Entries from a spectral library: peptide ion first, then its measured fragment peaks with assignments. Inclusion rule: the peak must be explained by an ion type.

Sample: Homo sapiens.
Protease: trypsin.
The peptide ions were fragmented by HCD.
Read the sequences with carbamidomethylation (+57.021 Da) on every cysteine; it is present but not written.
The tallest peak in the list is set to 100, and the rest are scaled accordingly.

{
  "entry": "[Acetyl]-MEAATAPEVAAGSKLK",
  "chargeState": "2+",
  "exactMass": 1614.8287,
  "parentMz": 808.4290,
  "peaks": [[129.104,29.2,"y1-H2O"],[130.088,3.4,"y1-NH3"],[143.121,2.3,"int. VA-CO"],[146.066,12.6,"a1"],[147.115,5.1,"y1"],[155.083,8.3,"int. AT-H2O"],[171.115,2.6,"int. VA"],[173.094,3.3,"int. AT"],[174.060,33.0,"b1"],[199.110,3.1,"int. PE-CO"],[226.121,17.8,"int. AAT-H2O"],[227.105,8.3,"int. PE"],[244.132,2.4,"int. AAT"],[260.199,2.7,"y2"],[303.104,89.5,"b2"],[326.173,3.7,"int. PEV"],[346.142,3.2,"a3"],[356.129,3.0,"b3-H2O"],[374.142,96.7,"b3"],[445.180,26.6,"b4"],[468.253,2.6,"int. PEVAA"],[500.305,4.0,"y10²⁺"],[528.218,58.1,"b5-H2O"],[532.354,8.6,"y5"],[546.230,9.3,"b5"],[599.260,14.1,"b6-H2O"],[603.391,10.9,"y6"],[674.432,18.0,"y7"],[773.495,8.0,"y8"],[981.593,6.8,"y10-H2O"],[999.595,100.0,"y10"],[1070.626,22.8,"y11"],[1171.680,24.8,"y12"],[1242.715,10.4,"y13"]]
}
ID confidence: 99%

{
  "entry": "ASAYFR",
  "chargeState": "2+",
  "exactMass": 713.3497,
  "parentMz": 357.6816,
  "peaks": [[112.087,1.5,"immonium R-NH3"],[120.081,11.5,"immonium F"],[131.081,44.0,"a2"],[136.076,19.8,"immonium Y"],[141.066,8.9,"b2-H2O"],[157.108,1.8,"y1-H2O"],[158.092,8.2,"y1-NH3"],[159.076,27.9,"b2"],[175.119,34.8,"y1"],[207.113,11.7,"int. AY-CO"],[212.103,8.4,"b3-H2O"],[235.107,6.2,"int. AY"],[283.144,6.5,"int. YF-CO"],[305.160,23.9,"y2-NH3"],[311.139,3.5,"int. YF"],[322.187,33.2,"y2"],[468.224,7.5,"y3-NH3"],[485.250,65.8,"y3"],[539.266,4.3,"y4-NH3"],[556.287,100.0,"y4"],[625.309,8.5,"y5-H2O"],[643.319,42.5,"y5"]]
}
ID confidence: 99%

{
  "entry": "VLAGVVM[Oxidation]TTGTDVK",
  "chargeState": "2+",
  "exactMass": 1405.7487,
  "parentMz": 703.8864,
  "peaks": [[129.103,30.5,"y1-H2O"],[130.087,9.2,"y1-NH3"],[147.113,16.8,"y1"],[157.134,8.5,"int. LA-CO"],[185.130,8.5,"int. LA"],[185.166,100.0,"a2"],[213.161,85.9,"b2"],[228.135,30.8,"int. AGV"],[242.151,11.1,"int. LAG"],[246.182,25.9,"y2"],[256.167,11.3,"int. GVV"],[284.198,10.2,"b3"],[313.225,21.7,"a4"],[327.205,27.8,"int. AGVV"],[341.220,35.4,"b4"],[412.293,26.8,"a5"],[440.291,19.2,"b5"],[475.240,7.2,"y9-H2O²⁺"],[484.245,14.5,"y9²⁺"],[519.281,19.4,"y5"],[620.329,18.6,"y6"],[721.376,48.5,"y7"],[804.410,26.3,"y8-CH4SO"],[850.398,6.7,"y8-H2O"],[868.410,56.2,"y8"],[903.480,49.3,"y9-CH4SO"],[967.480,89.0,"y9"],[1059.571,20.1,"y11-CH4SO"],[1066.553,8.4,"y10"],[1123.564,46.9,"y11"],[1130.615,32.5,"y12-CH4SO"],[1194.606,60.5,"y12"]]
}
ID confidence: 99%

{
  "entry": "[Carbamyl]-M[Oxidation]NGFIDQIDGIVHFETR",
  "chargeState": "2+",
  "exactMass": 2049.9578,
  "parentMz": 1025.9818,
  "peaks": [[191.048,25.7,"b1"],[276.166,37.1,"y2"],[288.064,9.9,"b2-NH3"],[298.113,8.0,"b3-CH4SO"],[305.090,8.8,"b2"],[319.139,13.3,"int. NGF"],[345.085,23.9,"b3-NH3"],[362.112,78.0,"b3"],[405.208,27.4,"y3"],[445.182,9.2,"b4-CH4SO"],[481.186,20.9,"a4"],[492.154,22.3,"b4-NH3"],[509.181,59.4,"b4"],[552.276,49.7,"y4"],[605.237,12.9,"b5-NH3"],[622.264,17.9,"b5"],[649.334,12.1,"y11-NH3²⁺"],[657.842,9.8,"y11²⁺"],[689.335,95.0,"y5"],[715.354,10.0,"y12²⁺"],[771.897,13.3,"y13²⁺"],[788.402,70.8,"y6"],[845.435,7.8,"y14²⁺"],[873.942,17.9,"y15²⁺"],[901.487,7.6,"y7"],[922.457,6.7,"y16-NH3²⁺"],[930.964,27.3,"y16²⁺"],[958.508,100.0,"y8"],[961.405,6.7,"b8-NH3"],[978.432,11.2,"b8"],[993.983,35.7,"precursor-CH4SO²⁺"],[1017.470,48.4,"precursor-NH3²⁺"],[1073.534,81.8,"y9"],[1186.619,39.8,"y10"],[1297.656,12.5,"y11-NH3"],[1314.680,44.7,"y11"],[1412.690,7.1,"y12-NH3"],[1429.705,85.5,"y12"],[1542.788,38.9,"y13"],[1689.866,6.5,"y14"]]
}
ID confidence: 99%

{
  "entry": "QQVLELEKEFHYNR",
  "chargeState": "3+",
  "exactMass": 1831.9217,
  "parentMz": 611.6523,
  "peaks": [[110.072,11.1,"immonium H"],[175.120,27.4,"y1"],[185.166,21.8,"int. VL-CO"],[213.161,11.2,"int. VL"],[215.140,32.3,"int. LE-CO"],[239.116,60.2,"b2-H2O"],[240.099,95.5,"b2-NH3"],[240.136,36.4,"int. EK-H2O"],[243.135,54.4,"int. LE"],[257.124,7.5,"b2"],[258.147,9.7,"int. EK"],[285.135,7.5,"int. FH"],[289.163,26.0,"y2"],[295.146,20.5,"y4²⁺"],[338.182,45.8,"b3-H2O"],[339.167,72.5,"b3-NH3"],[342.204,6.9,"int. VLE"],[368.681,6.3,"y5²⁺"],[451.270,21.5,"b4-H2O"],[452.225,81.3,"y3"],[497.253,50.0,"y7²⁺"],[552.769,9.3,"y8-H2O²⁺"],[561.775,11.3,"y8²⁺"],[580.310,42.4,"b5-H2O"],[589.288,94.3,"y4"],[605.643,45.8,"precursor-H2O³⁺"],[618.315,41.1,"y9²⁺"],[673.828,48.9,"y10-H2O²⁺"],[682.844,34.9,"y10²⁺"],[693.400,21.9,"b6-H2O"],[736.358,100.0,"y5"],[739.381,40.9,"y11²⁺"],[739.879,43.6,"y11²⁺ M+1"],[788.914,24.1,"y12²⁺"],[822.443,20.8,"b7-H2O"],[865.399,80.0,"y6"],[993.496,27.1,"y7"],[1122.540,10.5,"y8"]]
}
ID confidence: 99%

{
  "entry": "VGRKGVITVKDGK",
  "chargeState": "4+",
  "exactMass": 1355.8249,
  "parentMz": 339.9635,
  "peaks": [[129.102,100.0,"a2"],[130.086,11.9,"y1-NH3"],[147.113,18.7,"y1"],[186.123,13.9,"y2-H2O"],[204.134,54.6,"y2"],[215.618,6.7,"y4-NH3²⁺"],[299.196,6.2,"b6²⁺"],[319.160,51.7,"y3"],[355.739,13.8,"b7²⁺"],[380.732,6.6,"y7²⁺"],[385.241,7.4,"b11³⁺"],[397.255,16.3,"b8-H2O²⁺"],[406.258,14.3,"b8²⁺"],[419.925,87.6,"y12³⁺"],[429.245,12.5,"y4-H2O"],[430.234,3.9,"y4-NH3"],[444.242,5.2,"int. TVKD"],[447.255,37.6,"y4"],[498.313,32.8,"b5"],[546.322,16.5,"y5"],[597.385,17.6,"b6"],[647.371,45.9,"y6"],[710.464,4.5,"b7"],[793.506,6.4,"b8-H2O"],[811.501,7.0,"b8"]]
}
ID confidence: 99%